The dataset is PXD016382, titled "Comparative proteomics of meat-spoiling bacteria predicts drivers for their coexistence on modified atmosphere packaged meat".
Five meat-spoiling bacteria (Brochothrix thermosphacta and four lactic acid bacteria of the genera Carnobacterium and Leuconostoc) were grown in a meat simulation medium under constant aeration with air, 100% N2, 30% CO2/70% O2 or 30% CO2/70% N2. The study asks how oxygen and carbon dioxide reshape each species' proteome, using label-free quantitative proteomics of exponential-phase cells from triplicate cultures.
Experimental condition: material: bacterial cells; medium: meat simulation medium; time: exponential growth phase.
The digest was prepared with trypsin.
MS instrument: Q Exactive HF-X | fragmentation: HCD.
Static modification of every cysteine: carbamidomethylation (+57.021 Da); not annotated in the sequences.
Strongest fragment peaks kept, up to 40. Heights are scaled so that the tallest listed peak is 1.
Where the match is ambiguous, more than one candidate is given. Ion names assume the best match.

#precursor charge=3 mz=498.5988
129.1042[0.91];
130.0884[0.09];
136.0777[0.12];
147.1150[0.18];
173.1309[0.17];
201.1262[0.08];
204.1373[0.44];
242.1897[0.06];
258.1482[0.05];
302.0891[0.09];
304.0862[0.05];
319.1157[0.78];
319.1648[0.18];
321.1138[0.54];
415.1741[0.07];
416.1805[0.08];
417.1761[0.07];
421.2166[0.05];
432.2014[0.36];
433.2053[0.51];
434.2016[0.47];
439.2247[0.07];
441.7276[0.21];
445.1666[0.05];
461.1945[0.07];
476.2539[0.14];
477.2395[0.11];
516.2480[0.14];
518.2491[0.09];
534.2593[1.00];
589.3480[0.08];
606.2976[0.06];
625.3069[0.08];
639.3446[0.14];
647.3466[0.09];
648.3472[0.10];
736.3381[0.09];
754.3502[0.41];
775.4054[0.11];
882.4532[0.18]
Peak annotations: y1 +K = 147.1150; y5 = 476.2539; y8 +GEL = 775.4054; b5 = 606.2976; y1-NH3 = 130.0884; y2-NH3 = 258.1482; b4-NH3 = 461.1945; imm Y = 136.0777
Best candidate: YKDAQIGELSGGQK, 90%
Mods: none | Calculated monoisotopic mass: 1492.7522 Da | Mass error: +15.0 ppm | Measured neutral mass: 1492.775 Da | Order taken from the database: Y1-Q5, G7-L9, S10-Q13